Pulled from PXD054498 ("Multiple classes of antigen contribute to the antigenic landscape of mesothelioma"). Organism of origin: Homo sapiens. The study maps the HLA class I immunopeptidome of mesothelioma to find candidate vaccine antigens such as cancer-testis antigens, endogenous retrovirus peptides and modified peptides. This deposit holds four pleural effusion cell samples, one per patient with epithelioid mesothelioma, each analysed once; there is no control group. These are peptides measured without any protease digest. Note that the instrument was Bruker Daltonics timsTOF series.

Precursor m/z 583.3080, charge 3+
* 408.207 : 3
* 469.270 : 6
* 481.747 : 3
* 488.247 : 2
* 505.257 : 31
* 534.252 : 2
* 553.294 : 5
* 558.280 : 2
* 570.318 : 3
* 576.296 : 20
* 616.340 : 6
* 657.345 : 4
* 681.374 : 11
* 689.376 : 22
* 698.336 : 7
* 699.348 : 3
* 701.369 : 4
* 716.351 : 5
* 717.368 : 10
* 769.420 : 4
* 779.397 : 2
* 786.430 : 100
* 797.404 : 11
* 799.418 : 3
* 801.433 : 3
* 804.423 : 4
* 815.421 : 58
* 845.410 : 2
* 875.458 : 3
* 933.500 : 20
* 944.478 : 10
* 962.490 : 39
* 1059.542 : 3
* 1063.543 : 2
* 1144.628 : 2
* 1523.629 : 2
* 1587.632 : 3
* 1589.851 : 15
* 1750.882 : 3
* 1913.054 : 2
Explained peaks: y4 408.207, y5 505.257, y6 576.296, y7 689.376, y8 786.430, y9 933.500, y16 1589.851, b8 716.351, b9 815.421, b10 962.490, b10^2 481.747, b11 1059.542, y6-H2O 558.280, b8-H2O 698.336, b9-H2O 797.404, b10-H2O 944.478, PLAPSS internal 553.294, b8-H2O 13C 699.348
Peptide call: SASTKGPSVFPLAPSSKS [99%]
Chemical formula: C77H126N20O26
Calculated monoisotopic mass: 1746.9152 Da
Share of listed intensity explained: 81%
Bond coverage: 8 of 17
Source protein: Immunoglobulin gamma-1 heavy chain (P0DOX5)
Position in protein: 119-136